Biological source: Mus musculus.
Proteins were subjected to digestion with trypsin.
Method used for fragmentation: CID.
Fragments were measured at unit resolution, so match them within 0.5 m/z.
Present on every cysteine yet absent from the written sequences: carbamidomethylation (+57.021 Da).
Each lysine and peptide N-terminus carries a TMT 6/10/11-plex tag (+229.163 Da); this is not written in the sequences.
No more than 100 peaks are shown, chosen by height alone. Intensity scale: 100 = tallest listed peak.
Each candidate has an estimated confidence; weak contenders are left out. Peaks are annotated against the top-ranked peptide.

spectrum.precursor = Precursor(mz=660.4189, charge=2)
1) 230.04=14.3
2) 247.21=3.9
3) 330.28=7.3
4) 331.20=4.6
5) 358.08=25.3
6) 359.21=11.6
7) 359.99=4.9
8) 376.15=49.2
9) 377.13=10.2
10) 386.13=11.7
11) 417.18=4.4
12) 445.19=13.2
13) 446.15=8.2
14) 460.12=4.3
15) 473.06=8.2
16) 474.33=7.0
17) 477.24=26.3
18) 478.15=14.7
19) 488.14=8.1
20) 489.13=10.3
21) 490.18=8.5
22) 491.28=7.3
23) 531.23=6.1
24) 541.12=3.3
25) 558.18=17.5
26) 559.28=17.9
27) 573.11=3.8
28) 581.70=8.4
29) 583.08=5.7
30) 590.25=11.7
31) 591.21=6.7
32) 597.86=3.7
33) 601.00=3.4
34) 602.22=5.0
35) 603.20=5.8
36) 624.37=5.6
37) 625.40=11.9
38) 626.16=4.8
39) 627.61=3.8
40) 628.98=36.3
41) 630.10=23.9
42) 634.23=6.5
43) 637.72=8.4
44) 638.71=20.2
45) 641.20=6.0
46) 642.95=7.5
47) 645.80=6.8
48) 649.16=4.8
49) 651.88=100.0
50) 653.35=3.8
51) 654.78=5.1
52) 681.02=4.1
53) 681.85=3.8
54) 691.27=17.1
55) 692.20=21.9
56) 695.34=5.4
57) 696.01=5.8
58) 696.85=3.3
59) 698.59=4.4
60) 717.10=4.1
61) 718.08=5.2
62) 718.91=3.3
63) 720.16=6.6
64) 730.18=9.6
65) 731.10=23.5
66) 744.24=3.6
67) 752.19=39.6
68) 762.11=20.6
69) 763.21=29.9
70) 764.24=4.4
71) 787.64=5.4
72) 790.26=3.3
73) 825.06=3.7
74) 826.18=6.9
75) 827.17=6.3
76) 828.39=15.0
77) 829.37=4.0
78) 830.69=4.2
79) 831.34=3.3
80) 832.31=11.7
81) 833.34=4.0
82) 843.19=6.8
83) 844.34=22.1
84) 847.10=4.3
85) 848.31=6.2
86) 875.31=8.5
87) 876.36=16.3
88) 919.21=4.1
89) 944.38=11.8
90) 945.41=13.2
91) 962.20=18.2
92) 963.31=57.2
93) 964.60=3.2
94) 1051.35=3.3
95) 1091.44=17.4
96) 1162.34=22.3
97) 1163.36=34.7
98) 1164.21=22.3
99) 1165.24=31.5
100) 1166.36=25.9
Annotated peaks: y1 +K (376.15) | y2 +T (477.24) | y3 +L (590.25) | y4 +T (691.27) | y5 +A (762.11) | y6 +L (875.31) | b1 +Q (358.08) | b2 +S (445.19) | b3 +L (558.18) | b4 +A (628.98) | b5 +T (730.18) | b7 +LT (944.38) | y2-NH3 (460.12) | y5-H2O (744.24) | y7-NH3 (945.41) | b3-NH3 (541.12) | a2 (417.18) | y1 13C (377.13)
ID: QSLATLTK
Reliability: 0.99
Share of listed intensity explained: 23%; Bonds covered: 7 of 7; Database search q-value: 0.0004; Residues the ladder does not order: none